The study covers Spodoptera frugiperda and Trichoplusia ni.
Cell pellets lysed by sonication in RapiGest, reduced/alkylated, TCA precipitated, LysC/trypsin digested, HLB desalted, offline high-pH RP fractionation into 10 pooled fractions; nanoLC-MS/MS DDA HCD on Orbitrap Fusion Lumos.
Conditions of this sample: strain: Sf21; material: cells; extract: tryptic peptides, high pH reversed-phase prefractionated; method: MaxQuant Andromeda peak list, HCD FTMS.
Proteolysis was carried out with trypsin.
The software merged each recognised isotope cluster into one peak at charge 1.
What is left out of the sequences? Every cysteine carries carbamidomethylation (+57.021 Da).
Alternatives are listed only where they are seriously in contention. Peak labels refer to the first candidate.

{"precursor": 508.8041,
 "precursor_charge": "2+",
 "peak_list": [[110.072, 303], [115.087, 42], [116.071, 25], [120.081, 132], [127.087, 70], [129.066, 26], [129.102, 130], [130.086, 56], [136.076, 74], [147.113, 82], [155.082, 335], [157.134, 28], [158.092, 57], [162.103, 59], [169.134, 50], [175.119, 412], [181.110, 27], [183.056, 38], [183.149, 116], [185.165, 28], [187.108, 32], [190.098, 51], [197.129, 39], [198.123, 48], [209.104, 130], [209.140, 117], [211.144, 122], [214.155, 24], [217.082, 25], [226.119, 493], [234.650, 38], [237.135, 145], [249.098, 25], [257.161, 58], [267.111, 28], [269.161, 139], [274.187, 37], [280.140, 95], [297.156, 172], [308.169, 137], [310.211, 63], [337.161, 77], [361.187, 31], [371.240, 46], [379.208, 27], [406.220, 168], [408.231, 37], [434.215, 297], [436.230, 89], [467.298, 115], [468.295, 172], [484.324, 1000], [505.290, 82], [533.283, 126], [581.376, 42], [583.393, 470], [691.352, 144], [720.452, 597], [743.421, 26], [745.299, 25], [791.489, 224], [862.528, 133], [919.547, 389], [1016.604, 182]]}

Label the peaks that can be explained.
175.119 [y1], 274.187 [y2], 484.324 [y4], 583.393 [y5], 720.452 [y6], 791.489 [y7], 862.528 [y8], 919.547 [y9], 155.082 [b2], 226.119 [b3], 297.156 [b4], 434.215 [b5], 533.283 [b6], 743.421 [b8], 158.092 [y1-17], 257.161 [y2-17], 467.298 [y4-17], 127.087 [a2], 198.123 [a3], 269.161 [a4], 406.220 [a5], 505.290 [a6], 1016.604 [prec], 129.066 [GA internal], 169.134 [VP-28 internal], 181.110 [AH-28 internal], 183.149 [PL-28 internal], 197.129 [VP internal], 209.104 [AH internal], 209.140 [HV-28 internal], 211.144 [PL internal], 237.135 [HV internal], 280.140 [AAH internal], 310.211 [VPL internal], 337.161 [GAAH internal], 379.208 [AAHV internal], 110.072 [imm H]

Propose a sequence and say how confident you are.
PGAAHVPLVR (0.99)

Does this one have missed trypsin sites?
No, none.

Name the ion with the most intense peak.
m/z: 484.324 | Ion: y4 | Description: the last 4 residues (PLVR), charge 1+

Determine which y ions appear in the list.
y1, y2, y4, y5, y6, y7, y8 and y9.